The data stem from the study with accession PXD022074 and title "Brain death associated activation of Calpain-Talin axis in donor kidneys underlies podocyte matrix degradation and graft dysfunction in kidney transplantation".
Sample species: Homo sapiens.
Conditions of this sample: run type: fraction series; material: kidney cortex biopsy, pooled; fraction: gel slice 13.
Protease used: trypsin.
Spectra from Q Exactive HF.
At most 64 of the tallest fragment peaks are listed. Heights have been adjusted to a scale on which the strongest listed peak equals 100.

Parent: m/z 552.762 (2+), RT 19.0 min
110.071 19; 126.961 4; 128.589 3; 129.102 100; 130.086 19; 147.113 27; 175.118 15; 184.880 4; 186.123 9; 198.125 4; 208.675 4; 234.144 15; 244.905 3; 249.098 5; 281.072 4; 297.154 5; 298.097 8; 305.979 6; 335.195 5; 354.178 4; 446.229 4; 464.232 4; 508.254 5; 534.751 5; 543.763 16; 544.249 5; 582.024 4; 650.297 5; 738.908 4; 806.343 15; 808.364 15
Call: [Gln->pyro-Glu]-QGKGTADETSK
Certainty: high, 99%
Runners-up: none
Calculated monoisotopic mass: 1103.5095 Da; Explained intensity: 66%; Bond coverage: 7 of 10; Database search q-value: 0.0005; Protein match: AP-2 complex subunit mu (AP2M1, Q96CW1); Location: 225-235; Organism: Homo sapiens; Neutral mass: 1103.509 Da
Peak annotations:
  147.11 y1
  234.14 y2
  335.20 y3
  464.23 y4
  650.30 y6
  808.36 y8
  297.15 b3
  354.18 b4
  129.10 y1-H2O
  130.09 y1-NH3
  446.23 y4-H2O
  508.25 b6-H2O
  543.76 precursor-H2O 2+
  544.25 precursor-NH3 2+